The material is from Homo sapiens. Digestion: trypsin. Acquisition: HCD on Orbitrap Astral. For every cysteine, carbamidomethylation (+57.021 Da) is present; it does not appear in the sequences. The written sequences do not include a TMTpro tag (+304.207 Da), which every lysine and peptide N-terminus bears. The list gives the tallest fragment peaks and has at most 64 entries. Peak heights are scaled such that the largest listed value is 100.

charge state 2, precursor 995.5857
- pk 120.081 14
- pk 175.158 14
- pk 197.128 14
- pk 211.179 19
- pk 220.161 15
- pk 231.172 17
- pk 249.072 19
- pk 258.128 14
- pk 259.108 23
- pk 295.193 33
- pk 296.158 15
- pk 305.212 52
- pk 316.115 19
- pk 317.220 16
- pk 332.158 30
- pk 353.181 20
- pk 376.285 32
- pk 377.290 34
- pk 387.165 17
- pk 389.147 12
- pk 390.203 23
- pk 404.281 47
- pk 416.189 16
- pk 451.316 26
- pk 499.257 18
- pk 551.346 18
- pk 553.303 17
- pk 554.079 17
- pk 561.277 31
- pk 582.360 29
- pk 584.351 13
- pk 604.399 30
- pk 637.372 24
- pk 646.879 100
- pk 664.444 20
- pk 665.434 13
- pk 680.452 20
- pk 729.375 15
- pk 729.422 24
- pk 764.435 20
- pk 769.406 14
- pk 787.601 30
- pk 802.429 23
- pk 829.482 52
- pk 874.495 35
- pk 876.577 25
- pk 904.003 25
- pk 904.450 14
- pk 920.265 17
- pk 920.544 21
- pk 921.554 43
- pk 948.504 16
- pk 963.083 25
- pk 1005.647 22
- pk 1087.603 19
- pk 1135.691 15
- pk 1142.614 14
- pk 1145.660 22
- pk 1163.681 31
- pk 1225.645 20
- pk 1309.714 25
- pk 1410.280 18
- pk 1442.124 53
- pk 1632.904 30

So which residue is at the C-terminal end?
K, that is, lysine.

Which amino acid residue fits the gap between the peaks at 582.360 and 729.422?
For a gap of 147.062, the match is phenylalanine (F), with residue mass 147.068.

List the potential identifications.
VFLQQLEVFMK, near certain, 99%

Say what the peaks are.
451.316 = y(1), 582.360 = y(2), 729.422 = y(3), 404.281 = b(1), 551.346 = b(2), 920.544 = b(5), 1309.714 = y(8)-17, 376.285 = a(1), 120.081 = F immonium, 305.212 = cleaved tag

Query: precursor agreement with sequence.
Against the calculated m/z of 995.5882, the error is -2.5 ppm.

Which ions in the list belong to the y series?
y1, y2 and y3.

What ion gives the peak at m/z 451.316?
m/z 451.316 = y(1); the last residue (K), charge 1+.

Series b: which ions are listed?
b1, b2 and b5.